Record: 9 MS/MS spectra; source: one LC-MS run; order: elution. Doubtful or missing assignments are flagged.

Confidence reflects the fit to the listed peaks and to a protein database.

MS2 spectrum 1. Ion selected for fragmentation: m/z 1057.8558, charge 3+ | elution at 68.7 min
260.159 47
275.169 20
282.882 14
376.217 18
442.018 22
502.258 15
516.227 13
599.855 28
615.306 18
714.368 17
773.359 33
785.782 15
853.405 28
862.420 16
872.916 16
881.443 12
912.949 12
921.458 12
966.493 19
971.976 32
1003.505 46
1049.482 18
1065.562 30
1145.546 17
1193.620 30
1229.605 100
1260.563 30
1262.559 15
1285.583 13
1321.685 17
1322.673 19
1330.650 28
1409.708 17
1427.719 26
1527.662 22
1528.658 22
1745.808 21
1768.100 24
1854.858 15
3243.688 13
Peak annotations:
ion	m/z
y9	1003.505
y9 2+	502.258
y11	1229.605
y11 2+	615.306
y12	1330.650
y16 2+	872.916
b13 2+	714.368
b17 2+	921.458
b18 2+	971.976
b17-NH3 2+	912.949
PTSET internal	516.227
Assignment: KKPTTQTPEEVTSPTSETPEPVAMETEVK
Match probability: 60%

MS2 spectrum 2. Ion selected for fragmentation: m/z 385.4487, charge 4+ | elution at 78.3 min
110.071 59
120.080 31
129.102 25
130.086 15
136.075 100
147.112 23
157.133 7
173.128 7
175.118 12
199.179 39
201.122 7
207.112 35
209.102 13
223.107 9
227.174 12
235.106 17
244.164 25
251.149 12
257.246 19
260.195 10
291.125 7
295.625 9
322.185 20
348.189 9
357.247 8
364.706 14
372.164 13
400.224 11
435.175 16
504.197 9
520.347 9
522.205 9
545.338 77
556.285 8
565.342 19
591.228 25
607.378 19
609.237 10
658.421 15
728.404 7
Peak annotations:
ion	m/z
y1	147.112
y2	244.164
y3	357.247
y5	565.342
y6	728.404
y6 2+	364.706
y7 2+	400.224
y1-H2O	129.102
y1-NH3	130.086
b3-H2O	435.175
b4-H2O	522.205
b5-H2O	609.237
SL-CO internal	173.128
SL internal	201.122
AY-CO internal	207.112
AH internal	209.102
AY internal	235.106
HL internal	251.149
AHL internal	322.185
LAY internal	348.189
YAH internal	372.164
imm H	110.071
imm Y	136.075
Assignment: EWHSSLAYAHLPK
Match probability: 99%
Modified residues: none
Chemical formula: C72H103N19O19
Matched intensity: 60%
Bonds covered: 6 of 12
Order taken from the database: E1-L6, A9-H10

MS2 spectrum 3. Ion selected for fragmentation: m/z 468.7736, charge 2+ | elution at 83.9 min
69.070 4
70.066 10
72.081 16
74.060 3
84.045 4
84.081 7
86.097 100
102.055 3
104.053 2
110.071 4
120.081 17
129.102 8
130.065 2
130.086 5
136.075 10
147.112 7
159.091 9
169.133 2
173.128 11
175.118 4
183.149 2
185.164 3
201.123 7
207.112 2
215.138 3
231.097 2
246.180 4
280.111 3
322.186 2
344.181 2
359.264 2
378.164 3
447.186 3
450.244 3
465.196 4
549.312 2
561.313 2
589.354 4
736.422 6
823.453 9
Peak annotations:
ion	m/z
y1	147.112
y2	246.180
y3	359.264
y5	589.354
y6	736.422
y7	823.453
b2	201.123
y1-H2O	129.102
y1-NH3	130.086
a2	173.128
TE internal	231.097
TEI internal	344.181
FTE internal	378.164
SFTE internal	465.196
imm V	72.081
imm T	74.060
imm E-H2O	84.045
imm K-NH3	84.081
imm L/I	86.097
imm E	102.055
imm F	120.081
Assignment: ISFTEIVK
Match probability: 99%
Modified residues: none
Chemical formula: C44H73N9O13
Matched intensity: 75%
Bonds covered: 6 of 7
Order taken from the database: T4-E5

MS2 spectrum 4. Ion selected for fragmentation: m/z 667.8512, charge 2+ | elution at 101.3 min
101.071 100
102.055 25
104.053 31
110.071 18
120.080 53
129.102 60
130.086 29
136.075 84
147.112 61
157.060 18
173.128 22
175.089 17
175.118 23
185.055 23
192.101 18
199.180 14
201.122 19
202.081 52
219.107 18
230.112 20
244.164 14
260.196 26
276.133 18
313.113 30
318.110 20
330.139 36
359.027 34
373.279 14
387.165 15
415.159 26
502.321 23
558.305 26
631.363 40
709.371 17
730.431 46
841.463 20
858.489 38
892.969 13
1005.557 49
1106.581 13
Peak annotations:
ion	m/z
y1	147.112
y2	260.196
y3	373.279
y4	502.321
y5	631.363
y6	730.431
y7	858.489
y8	1005.557
b2	202.081
b3	330.139
y1-H2O	129.102
y1-NH3	130.086
y7-NH3	841.463
y9-H2O 2+	558.305
b2-NH3	185.055
b3-NH3	313.113
QF internal	276.133
imm Q	101.071
imm E	102.055
imm F	120.080
Assignment: SNQFQVEELLK
Match probability: 99%
Modified residues: none
Chemical formula: C59H95N15O20
Matched intensity: 63%
Bonds covered: 9 of 10
Order taken from the database: S1-N2

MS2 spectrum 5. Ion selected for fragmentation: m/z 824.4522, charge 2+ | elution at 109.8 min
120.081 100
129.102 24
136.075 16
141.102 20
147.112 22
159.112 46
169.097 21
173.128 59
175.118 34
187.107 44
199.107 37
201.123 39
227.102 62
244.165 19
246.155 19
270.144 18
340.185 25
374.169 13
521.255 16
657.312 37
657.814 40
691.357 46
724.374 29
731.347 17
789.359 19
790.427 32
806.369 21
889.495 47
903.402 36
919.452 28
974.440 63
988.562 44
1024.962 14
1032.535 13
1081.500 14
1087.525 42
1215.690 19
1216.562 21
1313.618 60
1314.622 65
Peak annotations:
ion	m/z
y1	147.112
y5	521.255
y7	691.357
y8	790.427
y9	889.495
y10	988.562
y12	1215.690
b2	169.097
b3	270.144
y1-H2O	129.102
a2	141.102
imm Y	136.075
Assignment: APTYNLVVVGLSGTEK
Match probability: 99%
Modified residues: none
Chemical formula: C74H122N18O24
Matched intensity: 24%
Bonds covered: 9 of 15
Order taken from the database: A1-P2, N5-L6, G10-L11, S12-E15
Likely co-fragmented peptide: SVFPELANNNEWAR [z=2] - y1 175.118, b2 187.107, y2 246.155, y6 789.359, y7 903.402, y8 974.440, y9 1087.525, y10 1216.562, y11 1313.618

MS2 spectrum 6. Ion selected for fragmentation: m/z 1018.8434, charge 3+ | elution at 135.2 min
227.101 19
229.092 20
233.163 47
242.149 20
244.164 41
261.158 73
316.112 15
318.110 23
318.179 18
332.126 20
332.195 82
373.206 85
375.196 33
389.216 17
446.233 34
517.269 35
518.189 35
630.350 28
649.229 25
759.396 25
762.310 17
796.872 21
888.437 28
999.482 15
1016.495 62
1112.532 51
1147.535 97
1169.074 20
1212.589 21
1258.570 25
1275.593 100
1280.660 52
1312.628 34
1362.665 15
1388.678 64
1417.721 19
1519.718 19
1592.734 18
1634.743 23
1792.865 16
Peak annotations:
ion	m/z
y3	373.206
y9	999.482
y12	1280.660
y13	1417.721
y21 2+	1112.532
y22 2+	1169.074
y23 2+	1212.589
y25 2+	1312.628
b2	261.158
b3	332.195
y7-H2O 2+	375.196
y27-H2O 2+	1388.678
a2	233.163
PE internal	227.101
AVA internal	242.149
FAV internal	318.179
FAVA internal	389.216
Assignment: IFAVAESLGGYESLAEHPAIMTHASVPEK
Match probability: 90%
Modified residues: none
Chemical formula: C137H212N34O43S
Matched intensity: 47%
Bonds covered: 10 of 28
Order taken from the database: I1-F2, A5-E6, G9-E16, P18-I20, M21-V26, P27-K29
Likely co-fragmented peptide: AMEADMLQMQEELAAAER [z=2] - b3 332.126, y4 446.233, y5 517.269, b5 518.189, y6 630.350, b6 649.229, y7 759.396, b7 762.310, y8 888.437, y9 1016.495, y10 1147.535, y11 1275.593, y13 1519.718, y14 1634.743

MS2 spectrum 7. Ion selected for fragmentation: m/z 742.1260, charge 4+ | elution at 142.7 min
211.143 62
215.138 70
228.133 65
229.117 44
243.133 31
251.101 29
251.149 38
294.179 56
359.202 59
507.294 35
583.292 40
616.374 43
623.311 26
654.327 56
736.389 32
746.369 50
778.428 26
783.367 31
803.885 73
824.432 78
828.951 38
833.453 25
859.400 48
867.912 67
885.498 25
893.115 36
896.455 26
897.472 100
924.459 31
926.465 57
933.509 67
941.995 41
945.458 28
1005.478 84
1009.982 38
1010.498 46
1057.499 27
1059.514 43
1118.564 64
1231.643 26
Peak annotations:
ion	m/z
y2	294.179
y12 2+	746.369
y13 2+	803.885
y14 2+	867.912
y15 2+	924.459
y16 3+	654.327
y23 3+	926.465
b9	1005.478
b10	1118.564
b11	1231.643
y14-NH3 2+	859.400
TTR internal	359.202
Assignment: STTTTRLEDLLQDAVEEREQLNEFK
Match probability: 90%
Modified residues: none
Chemical formula: C125H205N35O48
Matched intensity: 36%
Bonds covered: 7 of 24
Order taken from the database: S1-T2, T3-D9, A14-E23, F24-K25

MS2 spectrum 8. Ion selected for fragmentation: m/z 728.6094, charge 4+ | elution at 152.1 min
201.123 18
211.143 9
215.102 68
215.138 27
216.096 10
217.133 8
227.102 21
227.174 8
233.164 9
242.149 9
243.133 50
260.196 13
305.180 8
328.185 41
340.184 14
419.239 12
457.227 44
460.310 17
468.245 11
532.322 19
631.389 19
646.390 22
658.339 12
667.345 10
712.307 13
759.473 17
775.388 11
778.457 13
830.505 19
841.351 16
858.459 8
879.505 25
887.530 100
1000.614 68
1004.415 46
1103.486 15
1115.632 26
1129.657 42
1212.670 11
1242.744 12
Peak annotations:
ion	m/z
y3	305.180
y4	468.245
y6	712.307
y7	841.351
y8	1004.415
y9	1103.486
b13 2+	667.345
b13-H2O 2+	658.339
b15-H2O 2+	775.388
a3	242.149
Assignment: APTVWGALHGLETFSQLVYEDEYGTK
Match probability: 90%
Modified residues: none
Chemical formula: C134H195N31O42
Matched intensity: 16%
Bonds covered: 7 of 25
Order taken from the database: A1-T13, F14-L17, D21-E22, G24-K26

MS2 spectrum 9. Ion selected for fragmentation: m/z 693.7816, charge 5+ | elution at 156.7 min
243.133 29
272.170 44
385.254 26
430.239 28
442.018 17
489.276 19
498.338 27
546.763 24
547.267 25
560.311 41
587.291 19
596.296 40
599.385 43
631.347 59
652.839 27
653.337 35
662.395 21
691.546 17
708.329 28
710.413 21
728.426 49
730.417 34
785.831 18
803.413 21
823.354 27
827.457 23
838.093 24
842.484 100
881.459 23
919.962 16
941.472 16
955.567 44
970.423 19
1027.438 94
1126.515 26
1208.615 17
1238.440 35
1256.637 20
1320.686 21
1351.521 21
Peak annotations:
ion	m/z
y2	272.170
y3	385.254
y4	498.338
y5	599.385
y6	728.426
b9 2+	546.763
b10 2+	596.296
b11 2+	652.839
y6-H2O	710.413
b10-H2O 2+	587.291
b9 2+ isotope	547.267
b11 2+ isotope	653.337
Assignment: RTFAYTNHTVLPEALERWPVELLETLLPR
Match probability: 90%
Modified residues: none
Chemical formula: C160H250N42O44
Matched intensity: 31%
Bonds covered: 8 of 28
Order taken from the database: R1-T9, P12-L23, P28-R29

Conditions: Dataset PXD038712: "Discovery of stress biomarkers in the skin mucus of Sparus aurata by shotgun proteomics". The sample was sourced from Sparus aurata. Sample conditions: material: skin mucus; treatment: hypoxia. Proteolysis was carried out with trypsin. What were the spectra measured on? Q Exactive.